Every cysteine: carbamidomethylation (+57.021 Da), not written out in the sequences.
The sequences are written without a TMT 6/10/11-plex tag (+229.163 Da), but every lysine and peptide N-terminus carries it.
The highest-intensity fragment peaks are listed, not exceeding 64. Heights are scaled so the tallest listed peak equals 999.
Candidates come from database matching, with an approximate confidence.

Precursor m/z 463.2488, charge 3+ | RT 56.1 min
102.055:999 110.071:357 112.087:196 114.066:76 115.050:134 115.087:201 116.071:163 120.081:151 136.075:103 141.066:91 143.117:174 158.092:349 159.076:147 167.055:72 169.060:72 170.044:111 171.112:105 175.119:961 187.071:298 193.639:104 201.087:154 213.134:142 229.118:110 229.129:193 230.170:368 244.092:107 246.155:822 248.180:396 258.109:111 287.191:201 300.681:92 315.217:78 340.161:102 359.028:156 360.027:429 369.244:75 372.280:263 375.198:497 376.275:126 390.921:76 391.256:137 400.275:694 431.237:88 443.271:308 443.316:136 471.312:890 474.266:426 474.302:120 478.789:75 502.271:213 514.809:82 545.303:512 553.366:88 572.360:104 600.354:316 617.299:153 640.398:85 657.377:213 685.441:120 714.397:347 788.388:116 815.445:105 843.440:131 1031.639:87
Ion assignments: {"y1+ +R": 175.119, "y2+ +A": 246.155, "y3+ +E": 375.198, "y4+ +V": 474.266, "y5+ +A": 545.303, "y8+ +GGE": 788.388, "b1+ +G": 287.191, "b2+ +L": 400.275, "b3+ +A": 471.312, "b4+ +E": 600.354, "b5+ +G": 657.377, "b6+ +G": 714.397, "b7+ +E": 843.440, "y1-NH3+": 158.092, "y2-NH3+": 229.129, "a2+": 372.280, "a3+": 443.316, "a4+": 572.360, "a7+": 815.445, "internal-GG": 115.050, "internal-AV-CO": 143.117, "internal-EG-CO": 159.076, "internal-EG-H2O": 169.060, "internal-AV": 171.112, "internal-EG": 187.071, "internal-AE": 201.087, "internal-VE": 229.118, "internal-EGG": 244.092, "internal-AEG": 258.109, "immonium E": 102.055, "immonium R-NH3": 112.087, "tag ion": 230.170}
Call: GLAEGGEAVEAR
Est. probability: 99%
Next best: nothing close
Formula: C55[13C]4H99N16[15N]O21
Precursor error: -4.3 ppm
Intensity explained: 69%
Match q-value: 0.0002
Protein match: Cingulin (Cgn, P59242)
Location: 739-750
Precursor neutral mass: 1386.725 Da
Order not fixed by the main ion series: none

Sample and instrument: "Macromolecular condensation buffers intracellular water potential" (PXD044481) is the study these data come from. The sample was taken from Mus musculus. Recorded for this sample: material: primary lung fibroblasts; tmt channels: control, hypoosmotic, hyperosmotic, low temperature, high temperature (duplicates) mixed in one run. The sample was digested using trypsin. Which instrument and fragmentation? Q Exactive and HCD.